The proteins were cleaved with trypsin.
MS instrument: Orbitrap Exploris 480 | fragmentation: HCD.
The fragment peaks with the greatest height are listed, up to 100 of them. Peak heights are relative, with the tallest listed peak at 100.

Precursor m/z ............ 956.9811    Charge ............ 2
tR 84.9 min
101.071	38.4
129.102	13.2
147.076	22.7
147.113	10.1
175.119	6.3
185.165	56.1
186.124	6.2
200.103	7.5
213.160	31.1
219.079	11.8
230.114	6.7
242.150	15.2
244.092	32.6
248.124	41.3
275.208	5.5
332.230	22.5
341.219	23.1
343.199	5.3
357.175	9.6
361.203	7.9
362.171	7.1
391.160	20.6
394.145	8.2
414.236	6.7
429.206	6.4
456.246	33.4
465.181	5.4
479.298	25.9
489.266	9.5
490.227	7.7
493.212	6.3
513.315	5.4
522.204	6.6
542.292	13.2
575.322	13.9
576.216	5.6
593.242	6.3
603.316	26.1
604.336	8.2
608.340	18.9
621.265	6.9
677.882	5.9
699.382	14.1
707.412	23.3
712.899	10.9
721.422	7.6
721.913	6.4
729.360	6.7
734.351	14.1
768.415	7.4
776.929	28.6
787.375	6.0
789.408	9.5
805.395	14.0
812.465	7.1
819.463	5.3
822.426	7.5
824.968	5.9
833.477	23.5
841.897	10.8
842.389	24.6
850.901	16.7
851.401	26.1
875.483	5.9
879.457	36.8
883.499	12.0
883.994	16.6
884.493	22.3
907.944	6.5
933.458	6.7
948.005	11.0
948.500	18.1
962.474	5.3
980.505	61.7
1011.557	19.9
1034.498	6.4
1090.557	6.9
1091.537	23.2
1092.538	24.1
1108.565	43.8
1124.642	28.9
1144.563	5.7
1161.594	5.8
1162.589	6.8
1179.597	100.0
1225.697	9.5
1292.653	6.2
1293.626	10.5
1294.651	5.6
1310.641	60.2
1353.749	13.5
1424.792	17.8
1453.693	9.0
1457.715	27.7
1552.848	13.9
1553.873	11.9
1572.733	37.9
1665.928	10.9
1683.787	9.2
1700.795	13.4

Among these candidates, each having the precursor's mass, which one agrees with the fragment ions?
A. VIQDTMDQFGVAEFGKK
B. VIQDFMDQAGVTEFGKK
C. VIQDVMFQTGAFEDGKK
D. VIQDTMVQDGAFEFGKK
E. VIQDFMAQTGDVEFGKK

VIQDFMAQTGDVEFGKK, candidate E.

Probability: 99%
Matched peaks:
147.113,y1+
275.208,y2+
332.230,y3+
479.298,y4+
608.340,y5+
707.412,y6+
879.457,y8+
980.505,y9+
1108.565,y10+
1179.597,y11+
1310.641,y12+
1457.715,y13+
729.360,y13++
1572.733,y14+
1700.795,y15+
850.901,y15++
213.160,b2+
341.219,b3+
456.246,b4+
603.316,b5+
734.351,b6+
805.395,b7+
933.458,b8+
1034.498,b9+
129.102,y1-H2O+
1090.557,y10-H2O+
1161.594,y11-H2O+
1293.626,y12-NH3+
841.897,y15-H2O++
842.389,y15-NH3++
787.375,b7-H2O+
185.165,a2+
575.322,a5+
186.124,GK internal
200.103,AQ internal
230.114,QT internal
242.150,IQ internal
244.092,QD internal
357.175,IQD internal
391.160,QDF internal
394.145,DFM internal
465.181,DFMA internal
522.204,QDFM internal
101.071,imm Q
851.401,y15++ isotope
1162.589,y11-H2O+ isotope
Another precursor seems to contribute: KRLDADLAQITQAQITQ [z=2] - y1+ 147.076, y2+ 248.124, y4+ 489.266, b4+ 513.315, b6+ 699.382, y7+ 789.408, b7+ 812.465, b8+ 883.499, b9+ 1011.557, b10+ 1124.642, b11+ 1225.697, b12+ 1353.749, b13+ 1424.792, b14+ 1552.848, b15+ 1665.928